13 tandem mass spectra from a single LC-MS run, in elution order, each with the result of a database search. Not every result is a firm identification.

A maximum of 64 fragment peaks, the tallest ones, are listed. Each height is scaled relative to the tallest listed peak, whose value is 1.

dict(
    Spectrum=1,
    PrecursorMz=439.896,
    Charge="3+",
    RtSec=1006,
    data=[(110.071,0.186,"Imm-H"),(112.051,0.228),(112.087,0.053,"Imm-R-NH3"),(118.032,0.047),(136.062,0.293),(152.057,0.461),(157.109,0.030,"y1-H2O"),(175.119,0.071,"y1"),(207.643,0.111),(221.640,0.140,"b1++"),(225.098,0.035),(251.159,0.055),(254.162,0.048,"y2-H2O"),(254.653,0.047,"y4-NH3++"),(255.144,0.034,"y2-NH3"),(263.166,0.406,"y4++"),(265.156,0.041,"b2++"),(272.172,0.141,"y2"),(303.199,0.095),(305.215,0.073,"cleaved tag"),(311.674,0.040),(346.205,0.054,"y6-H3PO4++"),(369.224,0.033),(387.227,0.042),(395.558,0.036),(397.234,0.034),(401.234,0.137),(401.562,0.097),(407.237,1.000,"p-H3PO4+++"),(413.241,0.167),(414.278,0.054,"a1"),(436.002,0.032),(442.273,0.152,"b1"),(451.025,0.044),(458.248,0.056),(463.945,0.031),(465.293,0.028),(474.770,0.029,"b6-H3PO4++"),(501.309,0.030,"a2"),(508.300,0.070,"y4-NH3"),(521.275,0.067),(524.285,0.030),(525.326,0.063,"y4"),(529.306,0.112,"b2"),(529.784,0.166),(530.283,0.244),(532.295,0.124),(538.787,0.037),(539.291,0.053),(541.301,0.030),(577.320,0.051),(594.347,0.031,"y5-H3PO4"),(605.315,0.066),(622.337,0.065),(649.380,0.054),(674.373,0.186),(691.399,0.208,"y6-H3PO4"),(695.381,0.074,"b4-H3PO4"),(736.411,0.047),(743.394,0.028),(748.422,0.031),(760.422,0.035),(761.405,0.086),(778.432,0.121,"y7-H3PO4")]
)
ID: [TMTpro]-HSPS[Phospho]PRPR (98%)
PTMs: a TMTpro tag on the N-terminus and phosphorylation on S4
Explained intensity: 48%
Bonds covered: 5 of 7
Protein: Serine/arginine repetitive matrix protein 1 (SRRM1, Q8IYB3)

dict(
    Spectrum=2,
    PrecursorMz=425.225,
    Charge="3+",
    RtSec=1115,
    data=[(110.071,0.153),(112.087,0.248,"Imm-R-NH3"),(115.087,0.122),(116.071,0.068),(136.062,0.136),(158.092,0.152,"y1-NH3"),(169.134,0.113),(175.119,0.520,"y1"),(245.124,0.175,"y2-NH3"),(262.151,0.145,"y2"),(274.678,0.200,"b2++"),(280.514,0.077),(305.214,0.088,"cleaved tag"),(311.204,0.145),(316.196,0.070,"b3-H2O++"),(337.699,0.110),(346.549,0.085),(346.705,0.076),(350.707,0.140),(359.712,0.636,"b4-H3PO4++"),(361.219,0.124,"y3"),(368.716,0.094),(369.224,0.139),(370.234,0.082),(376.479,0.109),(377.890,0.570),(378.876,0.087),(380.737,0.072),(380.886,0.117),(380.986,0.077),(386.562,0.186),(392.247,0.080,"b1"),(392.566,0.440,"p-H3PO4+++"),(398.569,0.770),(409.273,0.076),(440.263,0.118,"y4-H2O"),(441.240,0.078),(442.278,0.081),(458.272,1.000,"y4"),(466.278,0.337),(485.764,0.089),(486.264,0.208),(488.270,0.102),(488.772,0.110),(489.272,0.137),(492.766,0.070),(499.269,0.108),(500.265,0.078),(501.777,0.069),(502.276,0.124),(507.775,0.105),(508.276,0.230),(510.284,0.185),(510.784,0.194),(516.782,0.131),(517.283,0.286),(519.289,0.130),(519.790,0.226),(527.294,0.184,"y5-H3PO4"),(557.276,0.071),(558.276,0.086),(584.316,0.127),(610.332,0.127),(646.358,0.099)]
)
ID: [TMTpro]-SRTS[Phospho]PVSR (90%); alternatively [TMTpro]-SRT[Phospho]SPVSR (10%)
PTMs: a TMTpro tag on the N-terminus and phosphorylation on S4
Explained intensity: 37%
Bonds covered: 6 of 7
Protein: Serine/arginine repetitive matrix protein 2 (SRRM2, Q9UQ35)

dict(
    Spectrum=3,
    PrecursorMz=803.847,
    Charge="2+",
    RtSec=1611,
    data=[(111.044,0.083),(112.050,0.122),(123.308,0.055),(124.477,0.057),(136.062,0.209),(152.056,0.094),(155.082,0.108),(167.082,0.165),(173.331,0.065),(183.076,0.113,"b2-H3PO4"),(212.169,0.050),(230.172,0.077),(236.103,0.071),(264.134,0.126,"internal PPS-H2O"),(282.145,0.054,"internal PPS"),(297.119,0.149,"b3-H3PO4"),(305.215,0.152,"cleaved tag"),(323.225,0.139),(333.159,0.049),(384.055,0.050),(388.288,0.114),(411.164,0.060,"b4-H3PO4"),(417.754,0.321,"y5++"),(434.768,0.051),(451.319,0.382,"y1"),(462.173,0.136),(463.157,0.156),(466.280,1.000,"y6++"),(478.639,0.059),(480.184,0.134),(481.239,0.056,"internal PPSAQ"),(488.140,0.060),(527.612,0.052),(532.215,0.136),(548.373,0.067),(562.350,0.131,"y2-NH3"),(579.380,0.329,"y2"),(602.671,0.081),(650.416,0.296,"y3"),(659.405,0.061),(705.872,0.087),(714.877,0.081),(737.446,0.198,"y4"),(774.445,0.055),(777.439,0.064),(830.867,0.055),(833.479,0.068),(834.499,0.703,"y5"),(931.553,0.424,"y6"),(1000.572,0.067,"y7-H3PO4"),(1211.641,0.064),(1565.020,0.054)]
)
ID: [Acetyl]-S[Phospho]ANNS[Phospho]PPSAQK[TMTpro] (99%)
PTMs: acetylation on the N-terminus, phosphorylation on S1, phosphorylation on S5 and a TMTpro tag on K11
Explained intensity: 60%
Bonds covered: 6 of 10
Protein: Serine/threonine-protein kinase D3 (PRKD3, O94806)

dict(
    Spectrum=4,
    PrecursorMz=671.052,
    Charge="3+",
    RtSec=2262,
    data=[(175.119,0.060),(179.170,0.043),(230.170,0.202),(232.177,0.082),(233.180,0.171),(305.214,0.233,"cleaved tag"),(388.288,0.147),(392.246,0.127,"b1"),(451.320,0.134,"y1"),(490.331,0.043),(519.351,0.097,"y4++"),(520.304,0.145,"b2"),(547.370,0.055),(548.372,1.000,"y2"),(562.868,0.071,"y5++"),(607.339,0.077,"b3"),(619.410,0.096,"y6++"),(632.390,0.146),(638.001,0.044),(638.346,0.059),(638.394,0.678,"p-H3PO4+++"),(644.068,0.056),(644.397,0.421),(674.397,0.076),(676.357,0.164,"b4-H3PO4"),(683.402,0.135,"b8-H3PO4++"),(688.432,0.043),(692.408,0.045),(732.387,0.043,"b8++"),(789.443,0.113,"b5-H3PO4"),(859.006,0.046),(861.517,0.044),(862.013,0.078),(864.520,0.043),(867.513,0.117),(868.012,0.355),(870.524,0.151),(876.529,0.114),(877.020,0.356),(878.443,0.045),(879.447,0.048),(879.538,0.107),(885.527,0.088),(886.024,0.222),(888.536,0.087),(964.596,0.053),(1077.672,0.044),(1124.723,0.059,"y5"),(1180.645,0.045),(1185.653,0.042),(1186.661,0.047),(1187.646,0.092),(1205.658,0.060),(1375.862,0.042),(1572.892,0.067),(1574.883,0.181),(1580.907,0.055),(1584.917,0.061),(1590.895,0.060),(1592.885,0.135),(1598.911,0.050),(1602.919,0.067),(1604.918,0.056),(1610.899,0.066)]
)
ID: [TMTpro]-SQSS[Phospho]LSGK[TMTpro]PK[TMTpro] (95%); alternatively [TMTpro]-SQS[Phospho]SLSGK[TMTpro]PK[TMTpro] (5%)
PTMs: a TMTpro tag on the N-terminus, phosphorylation on S4, a TMTpro tag on K8 and a TMTpro tag on K10
Explained intensity: 40%
Bonds covered: 8 of 9
Protein: Bridge-like lipid transfer protein family member 3B (BLTP3B, A0JNW5)

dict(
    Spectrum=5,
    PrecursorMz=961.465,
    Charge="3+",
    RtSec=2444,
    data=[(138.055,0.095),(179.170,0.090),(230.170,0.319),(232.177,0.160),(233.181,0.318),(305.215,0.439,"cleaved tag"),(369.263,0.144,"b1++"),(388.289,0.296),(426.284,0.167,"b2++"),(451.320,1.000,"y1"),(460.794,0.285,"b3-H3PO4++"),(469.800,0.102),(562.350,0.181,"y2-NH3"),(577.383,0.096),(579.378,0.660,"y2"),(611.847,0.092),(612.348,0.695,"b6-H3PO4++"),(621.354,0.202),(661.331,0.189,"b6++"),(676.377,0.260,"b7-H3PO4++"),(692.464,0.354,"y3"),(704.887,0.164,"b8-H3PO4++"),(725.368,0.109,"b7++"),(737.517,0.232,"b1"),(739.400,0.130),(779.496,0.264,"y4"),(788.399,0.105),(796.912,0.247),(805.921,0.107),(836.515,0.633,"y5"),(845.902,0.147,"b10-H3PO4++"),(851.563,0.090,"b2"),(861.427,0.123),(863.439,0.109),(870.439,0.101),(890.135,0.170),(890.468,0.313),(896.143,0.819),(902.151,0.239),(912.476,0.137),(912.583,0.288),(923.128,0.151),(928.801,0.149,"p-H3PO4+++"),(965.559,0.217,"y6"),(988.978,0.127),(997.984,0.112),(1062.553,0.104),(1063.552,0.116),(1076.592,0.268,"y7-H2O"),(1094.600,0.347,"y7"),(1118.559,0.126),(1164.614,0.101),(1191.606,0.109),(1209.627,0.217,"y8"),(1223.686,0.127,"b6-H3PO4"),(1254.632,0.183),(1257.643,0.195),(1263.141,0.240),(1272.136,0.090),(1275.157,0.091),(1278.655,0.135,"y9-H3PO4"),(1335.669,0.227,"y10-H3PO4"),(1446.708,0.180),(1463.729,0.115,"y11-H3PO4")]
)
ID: [TMTpro]-K[TMTpro]NS[Phospho]STDQGS[Phospho]DEEGSLQK[TMTpro] (35%); alternatively [TMTpro]-K[TMTpro]NSS[Phospho]TDQGS[Phospho]DEEGSLQK[TMTpro] (35%); alternatively [TMTpro]-K[TMTpro]NSST[Phospho]DQGS[Phospho]DEEGSLQK[TMTpro] (25%)
Protein: General transcription factor 3C polypeptide 1 (GTF3C1, Q12789)

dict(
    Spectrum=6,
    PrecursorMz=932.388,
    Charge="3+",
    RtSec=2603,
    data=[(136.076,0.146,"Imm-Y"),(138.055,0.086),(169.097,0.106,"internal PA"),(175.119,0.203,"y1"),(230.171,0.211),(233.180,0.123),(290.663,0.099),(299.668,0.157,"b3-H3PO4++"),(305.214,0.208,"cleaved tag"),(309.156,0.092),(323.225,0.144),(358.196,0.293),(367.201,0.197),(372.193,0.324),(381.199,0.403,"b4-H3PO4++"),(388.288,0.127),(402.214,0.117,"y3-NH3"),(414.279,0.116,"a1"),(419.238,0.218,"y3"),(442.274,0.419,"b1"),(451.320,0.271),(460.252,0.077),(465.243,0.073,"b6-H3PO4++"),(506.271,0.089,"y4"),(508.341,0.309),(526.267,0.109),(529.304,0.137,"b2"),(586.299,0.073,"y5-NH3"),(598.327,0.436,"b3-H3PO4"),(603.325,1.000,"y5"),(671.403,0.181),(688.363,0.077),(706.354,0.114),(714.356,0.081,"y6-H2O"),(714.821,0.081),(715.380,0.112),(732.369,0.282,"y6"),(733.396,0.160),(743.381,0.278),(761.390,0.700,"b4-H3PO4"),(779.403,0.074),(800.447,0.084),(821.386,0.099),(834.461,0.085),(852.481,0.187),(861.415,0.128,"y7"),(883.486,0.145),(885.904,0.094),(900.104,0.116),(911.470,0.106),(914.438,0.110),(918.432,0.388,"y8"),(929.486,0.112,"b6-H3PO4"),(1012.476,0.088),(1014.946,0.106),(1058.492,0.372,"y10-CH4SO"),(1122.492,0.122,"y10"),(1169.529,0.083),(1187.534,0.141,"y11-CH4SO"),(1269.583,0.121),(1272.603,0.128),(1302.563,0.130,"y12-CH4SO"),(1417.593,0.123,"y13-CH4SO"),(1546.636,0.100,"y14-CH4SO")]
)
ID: [TMTpro]-HSS[Phospho]YPAGTEDDEGM[Oxidation]GEEPSPFR (95%)
PTMs: a TMTpro tag on the N-terminus, phosphorylation on S3 and oxidation on M14
Explained intensity: 56%
Bonds covered: 10 of 21
Protein: Bcl2-associated agonist of cell death (BAD, Q92934)

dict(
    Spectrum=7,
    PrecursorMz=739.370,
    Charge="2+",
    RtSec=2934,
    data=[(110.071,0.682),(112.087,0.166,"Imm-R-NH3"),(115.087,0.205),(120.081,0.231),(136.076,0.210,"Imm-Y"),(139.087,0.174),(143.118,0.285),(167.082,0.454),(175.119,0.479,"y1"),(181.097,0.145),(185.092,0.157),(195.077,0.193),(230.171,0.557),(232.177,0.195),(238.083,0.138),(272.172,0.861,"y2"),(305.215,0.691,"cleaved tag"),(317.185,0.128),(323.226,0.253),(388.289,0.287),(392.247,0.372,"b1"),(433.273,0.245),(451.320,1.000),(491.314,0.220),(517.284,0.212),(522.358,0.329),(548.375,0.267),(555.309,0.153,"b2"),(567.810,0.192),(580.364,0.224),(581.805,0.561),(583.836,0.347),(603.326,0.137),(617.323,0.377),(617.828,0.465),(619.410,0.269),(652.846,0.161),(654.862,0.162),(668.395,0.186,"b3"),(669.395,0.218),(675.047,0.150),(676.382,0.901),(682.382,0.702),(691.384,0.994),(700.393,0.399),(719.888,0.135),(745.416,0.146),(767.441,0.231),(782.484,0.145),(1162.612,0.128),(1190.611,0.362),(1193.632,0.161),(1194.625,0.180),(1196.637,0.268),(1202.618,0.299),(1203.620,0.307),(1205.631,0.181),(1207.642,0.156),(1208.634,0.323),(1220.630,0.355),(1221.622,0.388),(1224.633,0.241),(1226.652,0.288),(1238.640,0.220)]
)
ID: [TMTpro]-SYLLGNSS[Phospho]PR (75%); alternatively [TMTpro]-SYLLGNS[Phospho]SPR (15%)
Protein: Prelamin-A/C (LMNA, P02545)

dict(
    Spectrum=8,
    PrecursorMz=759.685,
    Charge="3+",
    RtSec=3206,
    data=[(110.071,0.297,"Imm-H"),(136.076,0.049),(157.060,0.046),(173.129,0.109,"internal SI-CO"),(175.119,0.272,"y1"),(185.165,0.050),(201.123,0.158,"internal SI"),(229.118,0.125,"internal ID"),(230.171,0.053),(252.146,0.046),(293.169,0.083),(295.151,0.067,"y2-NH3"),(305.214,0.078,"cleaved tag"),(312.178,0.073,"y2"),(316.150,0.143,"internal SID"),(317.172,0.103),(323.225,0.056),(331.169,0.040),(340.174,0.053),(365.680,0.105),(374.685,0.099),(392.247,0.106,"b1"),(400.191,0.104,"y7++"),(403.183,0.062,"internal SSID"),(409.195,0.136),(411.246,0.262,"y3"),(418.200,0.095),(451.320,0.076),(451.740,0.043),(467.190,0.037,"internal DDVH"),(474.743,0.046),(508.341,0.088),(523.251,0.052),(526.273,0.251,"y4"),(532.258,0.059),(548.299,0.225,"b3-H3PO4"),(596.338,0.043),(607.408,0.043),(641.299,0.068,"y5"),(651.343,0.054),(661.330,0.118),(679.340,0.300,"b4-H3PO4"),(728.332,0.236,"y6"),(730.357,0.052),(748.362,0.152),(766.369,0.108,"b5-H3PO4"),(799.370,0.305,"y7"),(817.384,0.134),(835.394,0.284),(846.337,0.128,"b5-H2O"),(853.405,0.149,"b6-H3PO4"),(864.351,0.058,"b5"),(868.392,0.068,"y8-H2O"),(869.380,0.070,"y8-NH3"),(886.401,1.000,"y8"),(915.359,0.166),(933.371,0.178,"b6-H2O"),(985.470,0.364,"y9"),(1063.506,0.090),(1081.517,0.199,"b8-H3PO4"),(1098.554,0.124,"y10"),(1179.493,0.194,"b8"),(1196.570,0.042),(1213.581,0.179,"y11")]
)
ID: [TMTpro]-SSS[Phospho]MSSIDLVSASDDVHR (50%); alternatively [TMTpro]-SS[Phospho]SMSSIDLVSASDDVHR (40%)
Protein: Ceramide transfer protein (CERT1, Q9Y5P4)

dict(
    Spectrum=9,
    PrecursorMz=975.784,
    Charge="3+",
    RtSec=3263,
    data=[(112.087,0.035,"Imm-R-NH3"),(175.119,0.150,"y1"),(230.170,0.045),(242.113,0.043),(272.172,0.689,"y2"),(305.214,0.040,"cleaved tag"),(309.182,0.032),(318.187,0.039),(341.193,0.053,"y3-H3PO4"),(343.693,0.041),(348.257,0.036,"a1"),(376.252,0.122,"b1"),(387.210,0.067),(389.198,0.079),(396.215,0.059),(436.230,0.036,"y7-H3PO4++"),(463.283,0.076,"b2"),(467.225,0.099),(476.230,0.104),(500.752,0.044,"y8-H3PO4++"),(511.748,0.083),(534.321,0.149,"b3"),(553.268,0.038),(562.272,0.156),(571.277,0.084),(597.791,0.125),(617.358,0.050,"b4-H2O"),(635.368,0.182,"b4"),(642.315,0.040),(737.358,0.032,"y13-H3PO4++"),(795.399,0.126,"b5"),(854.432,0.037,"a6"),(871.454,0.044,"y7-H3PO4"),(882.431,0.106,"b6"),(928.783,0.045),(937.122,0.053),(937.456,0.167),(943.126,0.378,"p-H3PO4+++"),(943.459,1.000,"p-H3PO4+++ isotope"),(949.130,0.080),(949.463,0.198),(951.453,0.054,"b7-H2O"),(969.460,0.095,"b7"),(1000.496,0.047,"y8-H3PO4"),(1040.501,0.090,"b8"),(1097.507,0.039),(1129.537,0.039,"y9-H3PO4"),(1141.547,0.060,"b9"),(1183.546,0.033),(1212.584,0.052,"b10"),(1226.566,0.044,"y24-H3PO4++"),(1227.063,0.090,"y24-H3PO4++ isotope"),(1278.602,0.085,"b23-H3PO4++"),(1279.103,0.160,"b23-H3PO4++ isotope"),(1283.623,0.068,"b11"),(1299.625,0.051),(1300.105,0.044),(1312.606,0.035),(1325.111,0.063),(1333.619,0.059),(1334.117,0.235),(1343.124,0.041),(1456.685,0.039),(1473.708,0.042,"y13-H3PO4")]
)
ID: [TMTpro]-ASATC[Carbamidomethyl]SSATAAASSGLEEWTSRS[Phospho]PR (98%)
PTMs: a TMTpro tag on the N-terminus, carbamidomethylation on C5 and phosphorylation on S23
Explained intensity: 65%
Bonds covered: 13 of 24
Protein: OTU domain-containing protein 5 (OTUD5, Q96G74)

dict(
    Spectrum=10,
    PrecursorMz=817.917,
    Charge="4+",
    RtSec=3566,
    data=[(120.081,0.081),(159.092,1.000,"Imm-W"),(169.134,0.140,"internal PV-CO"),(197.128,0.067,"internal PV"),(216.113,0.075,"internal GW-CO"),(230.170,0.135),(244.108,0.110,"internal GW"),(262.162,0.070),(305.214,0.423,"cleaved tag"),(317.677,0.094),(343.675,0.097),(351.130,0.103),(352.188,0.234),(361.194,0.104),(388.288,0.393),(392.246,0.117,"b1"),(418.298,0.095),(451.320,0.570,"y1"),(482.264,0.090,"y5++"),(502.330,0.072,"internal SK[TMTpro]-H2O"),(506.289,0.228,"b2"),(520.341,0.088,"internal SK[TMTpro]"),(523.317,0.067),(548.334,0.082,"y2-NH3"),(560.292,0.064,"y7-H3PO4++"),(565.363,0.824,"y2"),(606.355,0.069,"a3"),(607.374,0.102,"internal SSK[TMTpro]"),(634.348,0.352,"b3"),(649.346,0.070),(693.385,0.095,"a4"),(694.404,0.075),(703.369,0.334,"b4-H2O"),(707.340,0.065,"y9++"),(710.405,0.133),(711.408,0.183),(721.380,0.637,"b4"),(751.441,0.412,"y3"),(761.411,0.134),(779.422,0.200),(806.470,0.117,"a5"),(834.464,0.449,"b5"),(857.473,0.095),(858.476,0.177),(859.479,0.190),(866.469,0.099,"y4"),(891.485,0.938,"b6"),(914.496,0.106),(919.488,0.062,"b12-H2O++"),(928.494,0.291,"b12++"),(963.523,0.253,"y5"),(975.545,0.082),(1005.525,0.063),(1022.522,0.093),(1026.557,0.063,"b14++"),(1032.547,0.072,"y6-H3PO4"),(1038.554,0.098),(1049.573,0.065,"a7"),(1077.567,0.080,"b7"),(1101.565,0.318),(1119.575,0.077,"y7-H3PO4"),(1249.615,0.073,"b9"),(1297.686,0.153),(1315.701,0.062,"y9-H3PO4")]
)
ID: [TMTpro]-SNQSLGWGDSSK[TMTpro]PVSS[Phospho]PDWNK[TMTpro] (95%); alternatively [TMTpro]-SNQSLGWGDSSK[TMTpro]PVS[Phospho]SPDWNK[TMTpro] (5%)
PTMs: a TMTpro tag on the N-terminus, a TMTpro tag on K12, phosphorylation on S16 and a TMTpro tag on K21
Explained intensity: 71%
Bonds covered: 15 of 20
Protein: Trinucleotide repeat-containing gene 6A protein (TNRC6A, Q8NDV7)

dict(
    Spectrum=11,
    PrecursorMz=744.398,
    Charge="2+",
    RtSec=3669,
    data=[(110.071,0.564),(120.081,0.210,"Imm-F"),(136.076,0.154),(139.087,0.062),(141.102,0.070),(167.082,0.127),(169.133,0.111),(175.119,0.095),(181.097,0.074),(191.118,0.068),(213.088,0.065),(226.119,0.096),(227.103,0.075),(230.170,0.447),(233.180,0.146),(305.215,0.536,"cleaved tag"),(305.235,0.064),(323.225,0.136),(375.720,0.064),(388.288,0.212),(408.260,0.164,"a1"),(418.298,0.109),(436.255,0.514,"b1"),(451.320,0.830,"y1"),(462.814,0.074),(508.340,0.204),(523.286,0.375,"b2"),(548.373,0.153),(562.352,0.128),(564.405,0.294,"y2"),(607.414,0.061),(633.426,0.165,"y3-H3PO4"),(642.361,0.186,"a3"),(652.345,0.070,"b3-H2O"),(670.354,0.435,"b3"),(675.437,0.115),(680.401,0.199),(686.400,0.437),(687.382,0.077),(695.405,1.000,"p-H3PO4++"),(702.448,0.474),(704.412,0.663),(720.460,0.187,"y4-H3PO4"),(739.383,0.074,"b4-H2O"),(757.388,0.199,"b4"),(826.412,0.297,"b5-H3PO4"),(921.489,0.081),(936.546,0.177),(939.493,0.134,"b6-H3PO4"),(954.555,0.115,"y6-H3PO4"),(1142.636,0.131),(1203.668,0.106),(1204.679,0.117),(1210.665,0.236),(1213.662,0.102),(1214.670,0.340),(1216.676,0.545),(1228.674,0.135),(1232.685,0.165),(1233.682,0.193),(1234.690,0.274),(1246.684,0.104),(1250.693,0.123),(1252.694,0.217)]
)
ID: [TMTpro]-MSFSS[Phospho]LK[TMTpro] (99%)
PTMs: a TMTpro tag on the N-terminus, phosphorylation on S5 and a TMTpro tag on K7
Explained intensity: 41%
Bonds covered: 6 of 6
Protein: Merlin (NF2, P35240)

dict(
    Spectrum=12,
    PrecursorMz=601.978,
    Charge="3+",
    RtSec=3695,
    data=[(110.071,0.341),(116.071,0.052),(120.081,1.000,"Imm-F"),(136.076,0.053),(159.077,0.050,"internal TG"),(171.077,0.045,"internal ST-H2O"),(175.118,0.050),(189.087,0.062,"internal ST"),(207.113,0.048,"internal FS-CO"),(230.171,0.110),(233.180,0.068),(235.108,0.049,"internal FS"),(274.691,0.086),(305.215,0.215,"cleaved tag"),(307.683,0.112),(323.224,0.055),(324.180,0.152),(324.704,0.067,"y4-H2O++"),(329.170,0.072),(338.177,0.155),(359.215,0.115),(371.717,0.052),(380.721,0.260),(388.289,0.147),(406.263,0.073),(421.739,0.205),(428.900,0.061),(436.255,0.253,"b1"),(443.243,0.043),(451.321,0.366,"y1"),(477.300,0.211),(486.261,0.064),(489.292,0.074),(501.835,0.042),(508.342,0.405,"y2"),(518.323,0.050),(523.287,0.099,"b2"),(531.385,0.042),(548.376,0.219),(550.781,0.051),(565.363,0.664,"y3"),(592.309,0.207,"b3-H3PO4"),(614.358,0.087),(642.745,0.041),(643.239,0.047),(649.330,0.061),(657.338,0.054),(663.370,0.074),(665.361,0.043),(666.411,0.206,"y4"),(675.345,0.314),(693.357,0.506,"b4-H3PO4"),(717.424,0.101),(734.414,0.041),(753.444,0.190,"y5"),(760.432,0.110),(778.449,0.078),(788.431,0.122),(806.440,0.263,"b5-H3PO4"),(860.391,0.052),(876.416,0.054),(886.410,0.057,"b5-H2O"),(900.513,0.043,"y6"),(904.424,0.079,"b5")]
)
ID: [TMTpro]-MSS[Phospho]TIFSTGGK[TMTpro] (90%); alternatively [TMTpro]-MSST[Phospho]IFSTGGK[TMTpro] (5%)
PTMs: a TMTpro tag on the N-terminus, phosphorylation on S3 and a TMTpro tag on K11
Explained intensity: 53%
Bonds covered: 8 of 10
Protein: Serine/threonine-protein kinase PAK 2 (PAK2, Q13177)

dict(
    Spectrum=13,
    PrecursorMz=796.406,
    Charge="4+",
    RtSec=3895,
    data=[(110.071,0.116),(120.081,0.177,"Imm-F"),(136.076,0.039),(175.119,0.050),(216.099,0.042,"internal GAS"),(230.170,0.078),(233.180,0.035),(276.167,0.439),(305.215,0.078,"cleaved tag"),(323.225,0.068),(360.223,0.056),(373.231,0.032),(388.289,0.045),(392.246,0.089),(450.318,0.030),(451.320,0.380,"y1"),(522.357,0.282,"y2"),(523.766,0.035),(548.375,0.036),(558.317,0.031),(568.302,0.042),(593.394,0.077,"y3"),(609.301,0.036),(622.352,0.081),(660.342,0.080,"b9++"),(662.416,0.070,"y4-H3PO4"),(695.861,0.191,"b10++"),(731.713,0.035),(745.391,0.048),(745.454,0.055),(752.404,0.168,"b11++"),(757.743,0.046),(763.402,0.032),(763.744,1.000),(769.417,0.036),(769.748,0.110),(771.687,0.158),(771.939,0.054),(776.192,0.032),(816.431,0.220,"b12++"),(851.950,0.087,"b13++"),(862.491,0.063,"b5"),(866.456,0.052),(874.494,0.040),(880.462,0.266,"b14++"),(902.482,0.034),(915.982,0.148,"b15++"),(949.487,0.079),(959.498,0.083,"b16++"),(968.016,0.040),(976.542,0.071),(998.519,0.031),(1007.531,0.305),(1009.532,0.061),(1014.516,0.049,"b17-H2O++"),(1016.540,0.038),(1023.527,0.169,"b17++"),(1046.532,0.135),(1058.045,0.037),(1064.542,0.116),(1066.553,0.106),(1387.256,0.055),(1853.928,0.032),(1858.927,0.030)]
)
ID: [TMTpro]-LSELDDRADALQAGASQFETS[Phospho]AAK[TMTpro] (85%); alternatively [TMTpro]-LSELDDRADALQAGASQFET[Phospho]SAAK[TMTpro] (10%)
PTMs: a TMTpro tag on the N-terminus, phosphorylation on S21 and a TMTpro tag on K24
Explained intensity: 39%
Bonds covered: 13 of 23

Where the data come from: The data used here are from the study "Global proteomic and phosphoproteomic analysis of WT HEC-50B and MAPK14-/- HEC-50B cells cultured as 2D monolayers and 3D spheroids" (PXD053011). Sampled organism(s): Homo sapiens. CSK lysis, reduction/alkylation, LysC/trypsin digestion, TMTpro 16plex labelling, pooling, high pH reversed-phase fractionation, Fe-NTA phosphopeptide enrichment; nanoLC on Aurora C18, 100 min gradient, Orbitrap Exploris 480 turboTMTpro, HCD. Protease used: trypsin. MS instrument: Orbitrap Exploris 480 | fragmentation: HCD.